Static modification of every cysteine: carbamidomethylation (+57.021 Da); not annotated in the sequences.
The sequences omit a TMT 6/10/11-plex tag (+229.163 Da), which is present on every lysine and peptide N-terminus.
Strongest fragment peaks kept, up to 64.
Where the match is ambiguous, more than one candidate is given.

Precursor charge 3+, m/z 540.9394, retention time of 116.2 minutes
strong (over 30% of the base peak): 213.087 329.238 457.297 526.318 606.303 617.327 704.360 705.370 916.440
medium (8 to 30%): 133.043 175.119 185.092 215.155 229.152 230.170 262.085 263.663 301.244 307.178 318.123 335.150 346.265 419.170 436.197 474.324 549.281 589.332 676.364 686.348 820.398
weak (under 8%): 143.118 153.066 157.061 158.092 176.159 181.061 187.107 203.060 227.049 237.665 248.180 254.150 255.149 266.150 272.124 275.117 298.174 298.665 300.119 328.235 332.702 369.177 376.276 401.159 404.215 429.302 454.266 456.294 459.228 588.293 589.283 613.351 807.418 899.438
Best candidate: VQCSPDVGLTCR
Confidence: firm
Modified residues: only the fixed ones
Molecular formula: C63[13C]4H114N19[15N]O22S2
Monoisotopic mass: 1619.7963 Da
Explained intensity: 77%
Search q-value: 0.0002
Residues whose order the peaks leave open: none
Fragment ions: imm C(cam) = 133.043, y1-17 = 158.092, y1 = 175.119, int SP = 185.092, int PD = 213.087, cleaved tag = 230.170, int TC = 262.085, int DVG = 272.124, int SPD = 300.119, a1 = 301.244, y2-17 = 318.123, b1 = 329.238, y2 = 335.150, int PDVG = 369.177, y3-17 = 419.170, a2 = 429.302, y3 = 436.197, b2 = 457.297, y8^2 = 459.228, y4 = 549.281, y5-18 = 588.293, a3 = 589.332, y5 = 606.303, b3 = 617.327, a4 = 676.364, b4-18 = 686.348, b4 = 704.360, y6 = 705.370, y7 = 820.398, y8-18 = 899.438, b6 = 916.440

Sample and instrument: Origin (species): Homo sapiens. Recorded for this sample: material: lung tissue; clinical group: never-smoker lung adenocarcinoma without EGFR or ALK alteration; extract: tryptic peptides, high-pH reversed-phase fraction, global proteome; fraction: 10. Cleaved with trypsin. Precursors were fragmented using HCD; instrument: Q Exactive.